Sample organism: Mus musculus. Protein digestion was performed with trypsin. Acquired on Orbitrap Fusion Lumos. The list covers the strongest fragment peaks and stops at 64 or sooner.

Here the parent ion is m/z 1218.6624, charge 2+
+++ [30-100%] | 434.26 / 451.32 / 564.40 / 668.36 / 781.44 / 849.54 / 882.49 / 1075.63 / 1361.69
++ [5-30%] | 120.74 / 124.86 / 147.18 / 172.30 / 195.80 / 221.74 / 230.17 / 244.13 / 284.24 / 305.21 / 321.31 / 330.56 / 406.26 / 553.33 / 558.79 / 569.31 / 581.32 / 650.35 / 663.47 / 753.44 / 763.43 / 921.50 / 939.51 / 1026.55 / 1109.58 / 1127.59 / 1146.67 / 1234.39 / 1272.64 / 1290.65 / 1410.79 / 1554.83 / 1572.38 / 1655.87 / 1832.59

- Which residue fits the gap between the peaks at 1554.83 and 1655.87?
  Gap of 101.04 observed, consistent with residue mass 101.05 for threonine (T).

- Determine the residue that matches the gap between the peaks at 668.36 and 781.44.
  The gap comes to 113.08. The residue that fits is leucine or isoleucine (L/I), residue mass 113.08.

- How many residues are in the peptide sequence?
  The peptide has 17 residues.

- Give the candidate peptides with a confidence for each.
    (+304.21)-EFSITGSTYAPEGEVLK(+304.21)	0.99

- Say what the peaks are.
    1075.63 y(7)
  451.32 y(1)
  434.26 b(1)
  668.36 b(3)
  1361.69 b(10)
  564.40 y(2)
  781.44 b(4)
  882.49 b(5)
  849.54 y(5)
  1146.67 y(8)
  1026.55 b(7)
  1109.58 b(8)-H2O
  1127.59 b(8)
  581.32 b(2)
  663.47 y(3)
  1272.64 b(9)-H2O
  1554.83 y(12)
  305.21 whole tag
  1290.65 b(9)
  1655.87 y(13)
  1410.79 y(10)
  763.43 b(4)-H2O
  406.26 a(1)
  753.44 a(4)
  939.51 b(6)
  921.50 b(6)-H2O
  553.33 a(2)
  650.35 b(3)-H2O

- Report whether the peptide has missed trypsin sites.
  The peptide contains none.